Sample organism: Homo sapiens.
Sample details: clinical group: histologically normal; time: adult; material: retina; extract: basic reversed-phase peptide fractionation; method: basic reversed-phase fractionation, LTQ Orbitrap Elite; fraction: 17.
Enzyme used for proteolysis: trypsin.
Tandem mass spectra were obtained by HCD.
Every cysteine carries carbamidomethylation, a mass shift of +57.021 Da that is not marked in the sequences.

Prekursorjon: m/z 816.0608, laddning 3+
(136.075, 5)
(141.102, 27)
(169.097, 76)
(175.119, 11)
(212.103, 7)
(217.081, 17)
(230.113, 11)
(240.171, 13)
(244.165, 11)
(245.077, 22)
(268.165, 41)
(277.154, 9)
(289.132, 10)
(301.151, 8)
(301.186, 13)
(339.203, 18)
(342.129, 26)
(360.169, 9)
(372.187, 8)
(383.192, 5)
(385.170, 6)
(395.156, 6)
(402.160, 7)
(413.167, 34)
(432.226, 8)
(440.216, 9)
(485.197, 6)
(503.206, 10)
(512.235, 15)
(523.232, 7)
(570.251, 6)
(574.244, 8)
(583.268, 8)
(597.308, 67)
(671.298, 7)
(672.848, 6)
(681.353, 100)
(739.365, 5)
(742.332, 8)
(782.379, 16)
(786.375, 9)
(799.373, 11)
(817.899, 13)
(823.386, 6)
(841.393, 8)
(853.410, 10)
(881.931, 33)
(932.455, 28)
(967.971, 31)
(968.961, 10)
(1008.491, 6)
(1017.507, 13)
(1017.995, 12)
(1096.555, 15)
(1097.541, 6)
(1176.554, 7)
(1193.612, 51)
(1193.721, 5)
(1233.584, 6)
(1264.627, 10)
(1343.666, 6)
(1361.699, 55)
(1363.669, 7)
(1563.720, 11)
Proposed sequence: DEPAVATGAASDPAPPGRPQEMGPK
Assignment confidence: 0.99
PTMs: none
Precursor error: +0.5 ppm
Intensity explained: 75%
Backbone bonds with an ion: 15 of 24
Protein match: Cyclic nucleotide-gated channel beta-1 (CNGB1, Q14028)
Residues: 182-206
Taxon: Homo sapiens
Neutral mass: 2445.161 Da
Interpreted peaks: 141.102: internal PA-CO; 169.097: internal PA; 212.103: internal ATG-H2O; 217.081: a2; 230.113: internal ATG; 244.165: y2; 245.077: b2; 268.165: internal PAV; 301.151: internal ATGA; 301.186: y3; 339.203: internal PAVA; 342.129: b3; 385.170: a4; 395.156: b4-H2O; 413.167: b4; 432.226: y4; 512.235: b5; 583.268: b6; 597.308: y11^2+; 681.353: y13^2+; 782.379: y15^2+; 786.375: y7; 817.899: y16^2+; 881.931: y18^2+; 932.455: y19^2+; 967.971: y20^2+; 1008.491: y21-H2O^2+; 1017.507: y21^2+; 1096.555: y10; 1193.612: y11; 1361.699: y13